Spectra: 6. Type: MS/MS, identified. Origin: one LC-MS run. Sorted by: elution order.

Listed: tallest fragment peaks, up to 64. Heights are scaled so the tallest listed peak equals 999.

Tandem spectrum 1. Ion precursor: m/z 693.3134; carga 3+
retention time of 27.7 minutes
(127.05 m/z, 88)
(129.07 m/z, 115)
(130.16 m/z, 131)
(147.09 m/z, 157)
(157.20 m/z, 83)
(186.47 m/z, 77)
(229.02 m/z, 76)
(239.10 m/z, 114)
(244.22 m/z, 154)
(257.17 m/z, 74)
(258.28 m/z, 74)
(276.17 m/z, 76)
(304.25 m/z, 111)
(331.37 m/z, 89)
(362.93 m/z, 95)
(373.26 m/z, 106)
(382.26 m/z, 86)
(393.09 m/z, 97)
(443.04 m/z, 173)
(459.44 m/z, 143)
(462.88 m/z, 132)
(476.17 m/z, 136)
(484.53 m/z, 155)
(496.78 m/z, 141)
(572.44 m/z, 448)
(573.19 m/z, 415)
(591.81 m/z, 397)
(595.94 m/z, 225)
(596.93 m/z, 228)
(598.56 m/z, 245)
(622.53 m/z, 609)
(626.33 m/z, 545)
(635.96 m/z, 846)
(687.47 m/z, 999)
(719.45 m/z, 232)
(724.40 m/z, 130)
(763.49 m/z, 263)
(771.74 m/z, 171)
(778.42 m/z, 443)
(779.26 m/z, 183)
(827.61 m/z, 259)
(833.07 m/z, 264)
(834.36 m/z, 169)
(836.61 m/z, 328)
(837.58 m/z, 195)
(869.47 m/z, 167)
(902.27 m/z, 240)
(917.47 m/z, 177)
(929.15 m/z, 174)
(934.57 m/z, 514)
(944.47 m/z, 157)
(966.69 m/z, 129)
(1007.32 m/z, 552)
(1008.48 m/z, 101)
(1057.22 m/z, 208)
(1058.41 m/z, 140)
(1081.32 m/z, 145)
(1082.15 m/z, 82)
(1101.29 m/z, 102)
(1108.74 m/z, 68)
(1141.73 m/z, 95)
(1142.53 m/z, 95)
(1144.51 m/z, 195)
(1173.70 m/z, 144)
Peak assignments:
mz,ion
147.09,y1
276.17,y2
622.53,y5
687.47,precursor-H2O^3+
719.45,y6
763.49,b13-H2O^2+
778.42,b6
779.26,b6 13C
827.61,b14-H2O^2+
836.61,b14^2+
902.27,b15^2+ or y15-H2O^2+
934.57,y8
966.69,b16^2+
1007.32,b8
1008.48,b8 13C
1144.51,b9
Match: RTEEFDQTHTNPSQMEK (confident)
Formula: C85H132N26O33S
Calculated monoisotopic mass: 2076.9171 Da
Share of listed intensity explained: 38%
Neutral mass: 2076.918 Da

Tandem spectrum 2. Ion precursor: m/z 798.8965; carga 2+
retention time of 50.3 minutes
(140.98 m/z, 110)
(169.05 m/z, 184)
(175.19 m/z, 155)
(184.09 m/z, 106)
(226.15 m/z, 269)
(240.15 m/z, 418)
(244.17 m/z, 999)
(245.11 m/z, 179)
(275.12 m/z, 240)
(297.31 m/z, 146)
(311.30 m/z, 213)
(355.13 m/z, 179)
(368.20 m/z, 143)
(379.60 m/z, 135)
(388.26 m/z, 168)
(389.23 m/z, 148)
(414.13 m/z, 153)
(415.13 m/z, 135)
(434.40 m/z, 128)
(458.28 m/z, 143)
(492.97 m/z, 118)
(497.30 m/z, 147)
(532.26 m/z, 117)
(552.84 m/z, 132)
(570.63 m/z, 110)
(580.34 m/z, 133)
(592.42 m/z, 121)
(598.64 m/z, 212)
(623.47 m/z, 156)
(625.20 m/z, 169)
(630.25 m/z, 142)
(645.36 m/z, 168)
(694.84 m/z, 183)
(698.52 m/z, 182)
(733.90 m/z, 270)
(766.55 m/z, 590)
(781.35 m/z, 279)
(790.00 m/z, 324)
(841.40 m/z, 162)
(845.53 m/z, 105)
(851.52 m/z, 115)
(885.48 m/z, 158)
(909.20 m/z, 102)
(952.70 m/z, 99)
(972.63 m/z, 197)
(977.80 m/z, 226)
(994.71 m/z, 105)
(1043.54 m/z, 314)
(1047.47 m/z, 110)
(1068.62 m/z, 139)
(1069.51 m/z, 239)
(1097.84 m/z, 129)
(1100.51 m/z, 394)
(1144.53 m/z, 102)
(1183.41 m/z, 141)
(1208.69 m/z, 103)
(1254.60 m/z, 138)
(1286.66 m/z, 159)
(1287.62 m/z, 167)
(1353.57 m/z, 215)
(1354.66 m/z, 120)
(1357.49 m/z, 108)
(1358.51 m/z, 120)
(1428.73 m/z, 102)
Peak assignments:
mz,ion
140.98,a2
169.05,b2
226.15,y2-H2O
240.15,b3
244.17,y2
311.30,b4
368.20,b5
414.13,y4
497.30,b6
625.20,b8
790.00,precursor-H2O^2+
841.40,b10
885.48,y8
972.63,y9
1043.54,y10
1069.51,b12
1100.51,y11
1183.41,b13
1254.60,b14
1286.66,y13
1353.57,b15
1354.66,b15 13C
1357.49,y14
1428.73,y15
Match: APAAGEGASEVENAVPK (confident)
Formula: C67H109N19O26
Calculated monoisotopic mass: 1595.7791 Da
Share of listed intensity explained: 47%
Neutral mass: 1595.778 Da

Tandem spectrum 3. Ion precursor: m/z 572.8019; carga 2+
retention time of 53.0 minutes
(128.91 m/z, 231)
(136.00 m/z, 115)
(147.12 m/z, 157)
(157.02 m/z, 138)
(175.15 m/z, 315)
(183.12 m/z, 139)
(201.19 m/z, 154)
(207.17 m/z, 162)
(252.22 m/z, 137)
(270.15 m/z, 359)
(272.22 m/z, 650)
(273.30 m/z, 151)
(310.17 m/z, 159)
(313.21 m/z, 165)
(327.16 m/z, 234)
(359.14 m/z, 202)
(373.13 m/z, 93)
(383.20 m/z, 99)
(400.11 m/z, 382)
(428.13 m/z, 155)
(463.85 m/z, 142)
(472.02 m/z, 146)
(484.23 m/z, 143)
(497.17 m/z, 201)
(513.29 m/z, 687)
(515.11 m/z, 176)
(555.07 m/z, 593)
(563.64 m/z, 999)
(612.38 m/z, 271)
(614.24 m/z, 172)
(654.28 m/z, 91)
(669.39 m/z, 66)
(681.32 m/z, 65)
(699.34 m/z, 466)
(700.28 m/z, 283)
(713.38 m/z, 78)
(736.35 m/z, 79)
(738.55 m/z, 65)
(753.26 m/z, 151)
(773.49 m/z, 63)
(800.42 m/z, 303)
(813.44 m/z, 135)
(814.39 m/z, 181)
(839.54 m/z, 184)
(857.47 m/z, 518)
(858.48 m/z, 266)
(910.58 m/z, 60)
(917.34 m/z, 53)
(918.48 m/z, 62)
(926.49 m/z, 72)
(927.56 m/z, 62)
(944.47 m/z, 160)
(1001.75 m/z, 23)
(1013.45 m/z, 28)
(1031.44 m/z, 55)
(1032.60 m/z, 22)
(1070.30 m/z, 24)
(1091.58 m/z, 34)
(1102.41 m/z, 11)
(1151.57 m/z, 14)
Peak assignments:
mz,ion
157.02,y1-H2O
175.15,y1
183.12,b2-H2O
201.19,b2
270.15,b3-H2O
272.22,y2
327.16,b4-H2O
383.20,y3-NH3
400.11,y3
428.13,b5-H2O
463.85,y9-H2O^2+
513.29,y4
515.11,b6-H2O
563.64,precursor-H2O^2+
612.38,y5
614.24,b7-H2O
681.32,y6-H2O
699.34,y6
800.42,y7
839.54,y8-H2O
857.47,y8
858.48,y8 13C
926.49,y9-H2O
944.47,y9
1013.45,y10-H2O
1031.44,y10
1032.60,y10 13C
Match: (+42.01)-ASSGTSVLQPR (confident)
Formula: C47H81N15O18
Calculated monoisotopic mass: 1143.5884 Da
Share of listed intensity explained: 63%
Neutral mass: 1143.589 Da

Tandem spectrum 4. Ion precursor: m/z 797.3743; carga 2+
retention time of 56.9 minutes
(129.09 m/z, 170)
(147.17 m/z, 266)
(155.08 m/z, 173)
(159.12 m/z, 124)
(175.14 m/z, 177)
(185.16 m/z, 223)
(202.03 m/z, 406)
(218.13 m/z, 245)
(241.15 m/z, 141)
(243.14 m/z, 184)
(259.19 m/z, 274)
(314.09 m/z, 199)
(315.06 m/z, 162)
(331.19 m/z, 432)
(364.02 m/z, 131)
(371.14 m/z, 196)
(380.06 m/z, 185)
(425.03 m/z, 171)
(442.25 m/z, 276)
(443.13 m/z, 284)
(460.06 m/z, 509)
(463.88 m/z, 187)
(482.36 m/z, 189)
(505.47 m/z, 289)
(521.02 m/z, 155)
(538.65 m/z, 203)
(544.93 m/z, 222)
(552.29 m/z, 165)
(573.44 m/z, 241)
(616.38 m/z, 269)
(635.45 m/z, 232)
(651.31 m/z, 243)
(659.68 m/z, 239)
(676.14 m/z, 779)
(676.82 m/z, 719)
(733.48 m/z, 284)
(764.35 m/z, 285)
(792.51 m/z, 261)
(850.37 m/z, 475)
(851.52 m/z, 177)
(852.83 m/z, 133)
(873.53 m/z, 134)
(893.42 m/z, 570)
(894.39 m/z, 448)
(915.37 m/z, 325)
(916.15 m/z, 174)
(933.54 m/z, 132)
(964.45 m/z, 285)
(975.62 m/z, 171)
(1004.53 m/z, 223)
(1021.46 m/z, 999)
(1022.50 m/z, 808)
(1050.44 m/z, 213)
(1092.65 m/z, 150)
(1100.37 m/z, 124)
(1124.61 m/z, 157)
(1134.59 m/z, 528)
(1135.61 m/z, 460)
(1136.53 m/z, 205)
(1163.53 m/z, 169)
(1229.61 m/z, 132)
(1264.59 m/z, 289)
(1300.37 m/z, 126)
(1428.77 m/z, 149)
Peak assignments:
mz,ion
129.09,y1-H2O
147.17,y1
185.16,b2-NH3
202.03,b2
218.13,y2
314.09,b3-NH3
331.19,y3
443.13,b4-NH3
460.06,b4
616.38,y6-NH3
764.35,y7
893.42,y8
1021.46,y9
1022.50,y9 13C
1134.59,y10
1135.61,y10 13C
Match: SNEELQEMQSSIAK (confident)
Formula: C64H108N18O27S
Calculated monoisotopic mass: 1592.7352 Da
Share of listed intensity explained: 38%
Neutral mass: 1592.734 Da

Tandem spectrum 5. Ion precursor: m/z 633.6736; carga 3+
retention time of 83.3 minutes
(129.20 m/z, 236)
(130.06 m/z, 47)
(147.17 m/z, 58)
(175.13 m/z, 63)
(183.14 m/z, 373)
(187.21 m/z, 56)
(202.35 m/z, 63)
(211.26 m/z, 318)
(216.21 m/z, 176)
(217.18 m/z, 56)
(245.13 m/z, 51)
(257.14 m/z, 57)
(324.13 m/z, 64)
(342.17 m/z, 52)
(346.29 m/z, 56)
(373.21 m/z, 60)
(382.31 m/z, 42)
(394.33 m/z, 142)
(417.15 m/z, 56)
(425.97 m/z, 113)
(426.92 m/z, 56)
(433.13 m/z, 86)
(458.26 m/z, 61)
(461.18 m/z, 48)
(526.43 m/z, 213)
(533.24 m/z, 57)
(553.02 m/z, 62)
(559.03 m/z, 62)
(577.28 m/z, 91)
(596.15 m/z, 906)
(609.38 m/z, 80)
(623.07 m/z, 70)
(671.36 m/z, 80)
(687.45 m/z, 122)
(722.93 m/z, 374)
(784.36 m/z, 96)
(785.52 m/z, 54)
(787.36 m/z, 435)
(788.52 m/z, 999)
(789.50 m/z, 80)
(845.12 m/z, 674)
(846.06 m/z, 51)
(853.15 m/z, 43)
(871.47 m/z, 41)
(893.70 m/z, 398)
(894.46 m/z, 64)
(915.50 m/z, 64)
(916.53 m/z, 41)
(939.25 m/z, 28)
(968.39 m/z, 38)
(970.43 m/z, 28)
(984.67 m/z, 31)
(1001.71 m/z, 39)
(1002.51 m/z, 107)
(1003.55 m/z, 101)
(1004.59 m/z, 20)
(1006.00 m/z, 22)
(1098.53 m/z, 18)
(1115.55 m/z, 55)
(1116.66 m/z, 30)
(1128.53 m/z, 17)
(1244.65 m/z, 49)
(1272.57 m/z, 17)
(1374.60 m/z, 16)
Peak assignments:
mz,ion
129.20,y1-H2O or y2-H2O^2+
147.17,y1
183.14,a2
211.26,b2
257.14,y2-H2O
324.13,b3
346.29,y3
394.33,y7^2+
417.15,y4
458.26,y8^2+
526.43,b5 or y14^3+
577.28,y5
596.15,y16^3+
623.07,y11^2+
687.45,y12^2+
722.93,y13^2+
784.36,b7
785.52,b7 13C
787.36,y7
788.52,y14^2+
845.12,y15^2+
893.70,y16^2+
915.50,y8
916.53,y8 13C
1002.51,y9
1115.55,y10
1116.66,y10 13C
1244.65,y11
Match: LPLMAEEISKPLC(+57.02)AAQK (confident)
Formula: C83H143N21O25S2
Calculated monoisotopic mass: 1898.0005 Da
Share of listed intensity explained: 76%
Neutral mass: 1897.999 Da

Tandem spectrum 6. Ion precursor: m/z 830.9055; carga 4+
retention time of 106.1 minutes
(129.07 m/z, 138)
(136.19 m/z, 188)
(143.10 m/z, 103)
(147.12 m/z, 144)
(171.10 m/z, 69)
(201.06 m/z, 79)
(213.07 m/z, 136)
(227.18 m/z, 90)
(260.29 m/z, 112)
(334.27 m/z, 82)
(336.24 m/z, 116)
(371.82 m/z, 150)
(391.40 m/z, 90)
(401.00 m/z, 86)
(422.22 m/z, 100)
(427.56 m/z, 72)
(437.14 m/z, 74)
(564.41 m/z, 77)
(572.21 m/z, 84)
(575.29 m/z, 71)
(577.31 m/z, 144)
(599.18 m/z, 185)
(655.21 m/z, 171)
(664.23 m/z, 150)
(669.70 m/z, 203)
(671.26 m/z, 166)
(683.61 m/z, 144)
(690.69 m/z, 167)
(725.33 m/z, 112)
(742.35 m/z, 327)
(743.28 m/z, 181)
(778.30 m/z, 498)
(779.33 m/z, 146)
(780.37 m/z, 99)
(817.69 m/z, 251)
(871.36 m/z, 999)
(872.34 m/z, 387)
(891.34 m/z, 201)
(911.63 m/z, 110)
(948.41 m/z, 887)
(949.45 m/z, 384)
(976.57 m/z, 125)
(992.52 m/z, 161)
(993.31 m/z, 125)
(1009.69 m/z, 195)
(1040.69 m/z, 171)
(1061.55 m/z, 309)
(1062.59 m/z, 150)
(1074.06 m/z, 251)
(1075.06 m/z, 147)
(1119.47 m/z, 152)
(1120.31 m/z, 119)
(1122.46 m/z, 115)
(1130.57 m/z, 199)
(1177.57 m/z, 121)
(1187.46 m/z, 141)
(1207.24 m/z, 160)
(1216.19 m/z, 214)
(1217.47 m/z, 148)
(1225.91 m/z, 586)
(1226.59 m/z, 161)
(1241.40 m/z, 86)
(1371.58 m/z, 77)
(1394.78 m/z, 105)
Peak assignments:
mz,ion
129.07,y1-H2O
143.10,b2^2+
147.12,y1
260.29,y2
336.24,b5^2+
371.82,b6^2+
437.14,y8-H2O^2+
577.31,y5
664.23,y6
671.26,b5
725.33,b6-NH3
742.35,b6
743.28,b6 13C
778.30,y7
779.33,y7 13C
871.36,b7
872.34,b7 13C
891.34,y8
911.63,y17^2+
948.41,y9
949.45,y9 13C
992.52,b18^2+
1040.69,y19^2+
1061.55,y10
1062.59,y10 13C
1074.06,b19^2+
1119.47,y21^2+
1122.46,b10-H2O
1130.57,b20^2+
1177.57,y22^2+
1187.46,b21^2+
1225.91,y23^2+
1241.40,b11
1394.78,y13
Match: QREEQAEPDGTEEADKIGYLLGLNSADMLK (confident)
Formula: C140H226N38O53S
Calculated monoisotopic mass: 3319.5878 Da
Share of listed intensity explained: 67%
Neutral mass: 3319.593 Da

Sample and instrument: Sample: Danio rerio. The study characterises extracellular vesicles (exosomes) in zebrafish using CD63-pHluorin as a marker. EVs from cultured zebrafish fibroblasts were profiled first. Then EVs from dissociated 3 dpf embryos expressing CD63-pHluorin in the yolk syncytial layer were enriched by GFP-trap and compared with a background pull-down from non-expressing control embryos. Proteolysis: trypsin. Instrument: LTQ Orbitrap (fragmentation by HCD). Expect fragment mass errors of up to 0.5 m/z.